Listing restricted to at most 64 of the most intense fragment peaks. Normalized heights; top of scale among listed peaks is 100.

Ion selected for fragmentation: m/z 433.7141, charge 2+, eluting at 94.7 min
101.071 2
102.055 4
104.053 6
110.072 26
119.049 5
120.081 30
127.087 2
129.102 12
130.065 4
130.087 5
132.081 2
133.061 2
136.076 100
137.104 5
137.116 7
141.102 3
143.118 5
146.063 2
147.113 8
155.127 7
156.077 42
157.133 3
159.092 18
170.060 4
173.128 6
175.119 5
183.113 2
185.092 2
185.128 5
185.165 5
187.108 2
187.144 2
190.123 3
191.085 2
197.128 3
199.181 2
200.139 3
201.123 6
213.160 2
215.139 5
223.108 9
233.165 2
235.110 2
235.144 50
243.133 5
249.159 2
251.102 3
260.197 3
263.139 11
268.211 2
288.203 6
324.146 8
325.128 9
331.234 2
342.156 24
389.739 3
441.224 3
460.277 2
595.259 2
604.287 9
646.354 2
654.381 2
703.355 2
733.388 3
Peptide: YVYVWH, 95%
Chemical formula: C45H55N9O9; Mass error: +1.6 ppm; Intensity explained: 56%; Bonds covered: 5 of 5; Protein: FAD-dependent oxidoreductase domain-containing protein 1 (FOXRED1, Q96CU9); Observed mass: 865.414 Da
Ion assignments: 136.076 [imm. Y], 235.144 [a2], 156.077 [y1], 110.072 [imm. H], 342.156 [y2], 159.092 [imm. W], 263.139 [b2], 604.287 [y4], 324.146 [y2-H2O], 441.224 [y3], 703.355 [y5]

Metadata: Sample species: Homo sapiens. Sample details: material: formalin-fixed paraffin-embedded tumor tissue; clinical group: diffuse large B-cell lymphoma; mixed: patient tumor and super-SILAC cell line standard; extract: tryptic peptides, strong anion exchange fractionation. MS2 fragmentation method: HCD.